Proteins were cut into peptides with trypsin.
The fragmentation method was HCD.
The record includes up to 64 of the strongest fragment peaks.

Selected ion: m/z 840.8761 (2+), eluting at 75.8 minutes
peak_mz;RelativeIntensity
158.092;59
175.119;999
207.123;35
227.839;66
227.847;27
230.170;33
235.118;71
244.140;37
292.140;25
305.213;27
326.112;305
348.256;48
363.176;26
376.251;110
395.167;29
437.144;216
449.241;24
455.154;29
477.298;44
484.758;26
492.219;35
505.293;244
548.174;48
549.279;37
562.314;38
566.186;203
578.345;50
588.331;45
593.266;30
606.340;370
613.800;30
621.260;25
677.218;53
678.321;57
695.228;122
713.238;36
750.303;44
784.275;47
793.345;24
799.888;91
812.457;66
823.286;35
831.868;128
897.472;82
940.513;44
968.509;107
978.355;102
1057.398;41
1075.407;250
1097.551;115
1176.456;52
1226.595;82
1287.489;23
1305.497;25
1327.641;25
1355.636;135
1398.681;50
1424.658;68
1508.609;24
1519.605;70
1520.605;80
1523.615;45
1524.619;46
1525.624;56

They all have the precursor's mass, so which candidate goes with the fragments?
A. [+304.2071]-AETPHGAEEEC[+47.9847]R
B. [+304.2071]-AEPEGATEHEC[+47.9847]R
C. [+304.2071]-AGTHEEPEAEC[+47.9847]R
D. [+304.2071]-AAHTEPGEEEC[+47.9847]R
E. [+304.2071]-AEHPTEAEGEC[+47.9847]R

Option: A; peptide: [+304.2071]-AETPHGAEEEC[+47.9847]R. b and y ion matches: 22 for A, 11 for B, 9 for C, 14 for D and 11 for E.

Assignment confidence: probable
Fragment ions: 158.092 y1-NH3; 175.119 y1; 207.123 int(PH-CO); 235.118 int(PH); 292.140 int(PHG); 305.213 intact tag; 326.112 y2; 348.256 a1; 363.176 int(PHGA); 376.251 b1; 395.167 int(HGAE); 437.144 y3-H2O; 449.241 b6 2+; 455.154 y3; 477.298 a2; 484.758 b7 2+; 492.219 int(PHGAE); 505.293 b2; 549.279 b8 2+; 566.186 y4-H2O; 578.345 a3; 588.331 b3-H2O; 606.340 b3; 613.800 b9 2+; 621.260 int(PHGAEE); 678.321 b10 2+; 695.228 y5-H2O; 713.238 y5; 784.275 y6; 823.286 y7-H2O; 831.868 precursor-H2O 2+; 897.472 b6; 940.513 a7; 968.509 b7; 978.355 y8; 1057.398 y9-H2O; 1075.407 y9; 1097.551 b8; 1176.456 y10; 1226.595 b9; 1287.489 y11-H2O; 1305.497 y11; 1327.641 a10; 1355.636 b10